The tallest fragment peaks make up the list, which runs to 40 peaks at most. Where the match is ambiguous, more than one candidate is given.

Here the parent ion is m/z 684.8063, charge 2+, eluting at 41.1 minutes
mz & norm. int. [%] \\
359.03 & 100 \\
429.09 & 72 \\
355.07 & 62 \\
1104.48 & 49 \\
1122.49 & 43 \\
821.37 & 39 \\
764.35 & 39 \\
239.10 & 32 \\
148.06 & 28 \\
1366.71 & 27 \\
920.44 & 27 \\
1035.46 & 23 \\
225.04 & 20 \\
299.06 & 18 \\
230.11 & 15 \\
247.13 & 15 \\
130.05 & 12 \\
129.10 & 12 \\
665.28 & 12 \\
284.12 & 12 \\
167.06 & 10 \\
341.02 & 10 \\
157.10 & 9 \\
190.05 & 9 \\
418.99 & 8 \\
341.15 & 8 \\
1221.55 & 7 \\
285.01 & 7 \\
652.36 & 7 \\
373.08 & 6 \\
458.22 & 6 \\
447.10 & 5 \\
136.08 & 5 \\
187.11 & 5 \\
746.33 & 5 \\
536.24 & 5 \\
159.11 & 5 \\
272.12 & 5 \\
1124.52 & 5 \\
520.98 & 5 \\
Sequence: KDYEEVGVDSVE
ID confidence: 0.99
Close rivals: none
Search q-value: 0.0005 | Observed mass: 1367.598 Da
Labelled peaks: 148.06 [y1]; 247.13 [y2]; 536.24 [b4]; 665.28 [b5]; 764.35 [b6]; 821.37 [b7]; 920.44 [b8]; 1035.46 [b9]; 1122.49 [b10]; 1221.55 [b11]; 130.05 [y1-H2O]; 746.33 [b6-H2O]; 1104.48 [b10-H2O]; 272.12 [int. GVD]; 136.08 [immonium Y]

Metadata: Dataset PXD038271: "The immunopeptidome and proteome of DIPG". Sample organism: Homo sapiens. Cell pellets lysed in IGEPAL buffer; serial immunoaffinity capture (BB7.2 then W6/32); acid elution, 5 kDa filter, C18 desalting, iRT spike; nanoLC-MS/MS on Q Exactive Plus, DDA, HCD. Protease: none.